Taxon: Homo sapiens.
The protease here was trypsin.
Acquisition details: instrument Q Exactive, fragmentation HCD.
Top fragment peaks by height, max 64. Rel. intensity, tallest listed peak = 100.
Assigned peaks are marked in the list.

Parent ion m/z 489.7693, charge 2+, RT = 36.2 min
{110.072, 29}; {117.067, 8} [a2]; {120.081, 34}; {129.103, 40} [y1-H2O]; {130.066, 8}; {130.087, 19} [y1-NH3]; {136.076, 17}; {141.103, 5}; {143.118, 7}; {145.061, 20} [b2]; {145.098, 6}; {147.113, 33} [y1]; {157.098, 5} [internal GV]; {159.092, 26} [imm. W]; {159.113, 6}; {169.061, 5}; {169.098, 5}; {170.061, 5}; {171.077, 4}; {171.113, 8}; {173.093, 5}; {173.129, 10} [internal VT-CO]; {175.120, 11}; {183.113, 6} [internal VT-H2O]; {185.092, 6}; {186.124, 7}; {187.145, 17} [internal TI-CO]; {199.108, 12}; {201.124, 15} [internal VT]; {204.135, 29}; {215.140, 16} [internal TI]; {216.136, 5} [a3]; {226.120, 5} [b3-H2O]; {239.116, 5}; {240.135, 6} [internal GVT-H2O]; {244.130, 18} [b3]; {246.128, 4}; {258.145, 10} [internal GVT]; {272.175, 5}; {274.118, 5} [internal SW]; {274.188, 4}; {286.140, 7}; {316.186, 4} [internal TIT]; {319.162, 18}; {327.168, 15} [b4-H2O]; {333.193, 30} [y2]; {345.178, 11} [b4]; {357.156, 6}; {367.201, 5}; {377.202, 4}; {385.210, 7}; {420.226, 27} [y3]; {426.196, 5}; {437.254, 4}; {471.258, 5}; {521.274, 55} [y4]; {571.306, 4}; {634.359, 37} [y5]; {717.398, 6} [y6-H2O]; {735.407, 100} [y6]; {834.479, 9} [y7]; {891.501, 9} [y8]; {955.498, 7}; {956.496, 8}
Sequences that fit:
#1 SGVTITSWK (very high, 99%)
Mods: none; Mass error: +6.0 ppm; Matched intensity: 65%; Bonds covered: 8 of 8; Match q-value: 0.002; Protein: Phosphoenolpyruvate carboxykinase, cytosolic [GTP] (PCK1, P35558); Position in protein: 379-387; Organism: Homo sapiens; Residues whose order the peaks leave open: none